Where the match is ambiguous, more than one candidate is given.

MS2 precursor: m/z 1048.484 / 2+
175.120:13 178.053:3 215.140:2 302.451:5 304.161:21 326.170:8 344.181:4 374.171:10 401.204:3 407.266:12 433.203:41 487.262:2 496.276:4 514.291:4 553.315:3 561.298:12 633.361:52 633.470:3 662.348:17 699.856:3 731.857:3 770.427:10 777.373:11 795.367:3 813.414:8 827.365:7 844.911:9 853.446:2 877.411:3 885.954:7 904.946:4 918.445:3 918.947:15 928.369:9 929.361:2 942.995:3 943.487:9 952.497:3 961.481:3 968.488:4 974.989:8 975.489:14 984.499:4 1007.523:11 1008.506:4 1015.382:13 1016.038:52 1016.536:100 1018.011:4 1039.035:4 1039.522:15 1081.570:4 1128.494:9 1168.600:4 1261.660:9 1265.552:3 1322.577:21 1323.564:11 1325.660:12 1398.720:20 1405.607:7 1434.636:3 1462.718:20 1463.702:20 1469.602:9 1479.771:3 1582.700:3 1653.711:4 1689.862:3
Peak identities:
mz,ion
175.120,y1
215.140,b2
304.161,y2
326.170,b3-H2O
344.181,b3
401.204,int(TEVA)
433.203,y3
496.276,b5-H2O
514.291,b5
561.298,y4
662.348,y5
777.373,y6
795.367,y14-CH4SO++
813.414,b8-H2O
827.365,y14++
928.369,y7
968.488,b9
1015.382,y8
1081.570,b10
1128.494,y9
1168.600,b11
1265.552,y10
1322.577,y11
1405.607,y12-CH4SO
1434.636,b13
1469.602,y12
1582.700,y13
1653.711,y14
Call: ITEVALM(ox)GHLSC(triox)DTKEER
Probability correct: 90%
Competing matches: none close
Chemical formula: C84H142N24O34S2
Monoisotopic mass: 2094.9562 Da
Bonds covered: 16 of 17
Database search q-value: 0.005
From protein: Apolipoprotein B-100 (APOB, P04114)
Organism: Homo sapiens
Measured neutral mass: 2094.953 Da
Order not shown by the fragments: I1-T2

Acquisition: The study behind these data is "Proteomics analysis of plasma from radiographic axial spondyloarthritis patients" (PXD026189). The sample was sourced from Homo sapiens. Sample details: material: depleted plasma; treatment: adalimumab; clinical group: axial spondyloarthritis, responder. The proteins had been digested by trypsin. Acquisition was done on Q Exactive HF.